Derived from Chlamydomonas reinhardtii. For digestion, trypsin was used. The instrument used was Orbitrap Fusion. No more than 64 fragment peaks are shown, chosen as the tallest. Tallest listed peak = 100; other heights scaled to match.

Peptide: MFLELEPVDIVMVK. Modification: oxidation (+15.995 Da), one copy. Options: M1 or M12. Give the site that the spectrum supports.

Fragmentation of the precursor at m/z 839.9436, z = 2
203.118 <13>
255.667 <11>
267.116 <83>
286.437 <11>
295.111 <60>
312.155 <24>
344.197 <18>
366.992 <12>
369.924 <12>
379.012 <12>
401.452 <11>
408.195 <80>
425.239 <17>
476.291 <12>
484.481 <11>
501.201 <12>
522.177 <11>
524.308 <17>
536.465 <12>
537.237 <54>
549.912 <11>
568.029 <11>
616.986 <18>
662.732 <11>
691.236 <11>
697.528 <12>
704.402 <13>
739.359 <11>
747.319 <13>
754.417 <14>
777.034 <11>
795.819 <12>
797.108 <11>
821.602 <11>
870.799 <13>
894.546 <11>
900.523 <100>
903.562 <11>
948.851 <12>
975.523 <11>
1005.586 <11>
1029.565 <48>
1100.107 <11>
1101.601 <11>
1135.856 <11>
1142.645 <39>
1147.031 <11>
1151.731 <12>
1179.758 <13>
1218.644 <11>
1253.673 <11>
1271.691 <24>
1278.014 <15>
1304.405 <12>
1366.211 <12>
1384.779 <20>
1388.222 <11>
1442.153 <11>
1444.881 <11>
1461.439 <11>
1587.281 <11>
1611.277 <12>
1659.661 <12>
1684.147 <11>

Fits M1, not M12: b2 at 295.111, b3 at 408.195 and y8 at 900.523. Modified at M1: M[Oxidation]FLELEPVDIVMVK.

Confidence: high
Annotation:
- 900.52: y8
- 267.12: a2
- 408.20: b3
- 295.11: b2
- 537.24: b4
- 1029.57: y9
- 1142.65: y10
- 1271.69: y11
- 312.16: int. PVD
- 1384.78: y12
- 344.20: b3-CH4SO
- 524.31: int. PVDIV
- 425.24: int. PVDI
- 704.40: y6
- 476.29: y4
- 1253.67: y11-H2O